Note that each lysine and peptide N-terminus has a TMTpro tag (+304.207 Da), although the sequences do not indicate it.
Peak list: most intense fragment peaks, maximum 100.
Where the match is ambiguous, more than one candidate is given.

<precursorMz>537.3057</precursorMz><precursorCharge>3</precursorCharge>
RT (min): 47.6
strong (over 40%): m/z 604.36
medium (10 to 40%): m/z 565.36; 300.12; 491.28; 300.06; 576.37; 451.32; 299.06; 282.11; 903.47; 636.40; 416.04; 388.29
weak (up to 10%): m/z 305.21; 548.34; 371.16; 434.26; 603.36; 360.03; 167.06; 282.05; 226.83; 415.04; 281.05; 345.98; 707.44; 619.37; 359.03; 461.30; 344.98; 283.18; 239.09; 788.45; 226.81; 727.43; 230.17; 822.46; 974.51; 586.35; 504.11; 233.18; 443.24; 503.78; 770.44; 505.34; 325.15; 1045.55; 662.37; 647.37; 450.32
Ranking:
1. EGLPSDAANK: 99%
Mass error: -1.0 ppm
Share of listed intensity explained: 71%
Organism: Bdellovibrio bacteriovorus
Peak labels:
282.11	internal PSD-H2O
283.18	y2++
300.12	internal PSD
305.21	cleaved tag
371.16	internal PSDA
434.26	b1
451.32	y1
491.28	b2
503.78	y7++
548.34	y2-NH3
565.36	y2
576.37	a3
586.35	b3-H2O
604.36	b3
619.37	y3-NH3
636.40	y3
707.44	y4
770.44	b5-H2O
788.45	b5
822.46	y5
903.47	b6
974.51	b7
1045.55	b8

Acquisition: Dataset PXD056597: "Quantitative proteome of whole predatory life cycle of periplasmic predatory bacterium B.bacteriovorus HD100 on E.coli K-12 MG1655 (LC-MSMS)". The biological material was derived from Bdellovibrio bacteriovorus HD100. Conditions of this sample: strain: HD100 and K-12 MG1655; material: cell pellet; genotype: wild type; medium: Ca/HEPES buffer. Proteolytic enzyme: trypsin. Instrument = Orbitrap Fusion Lumos.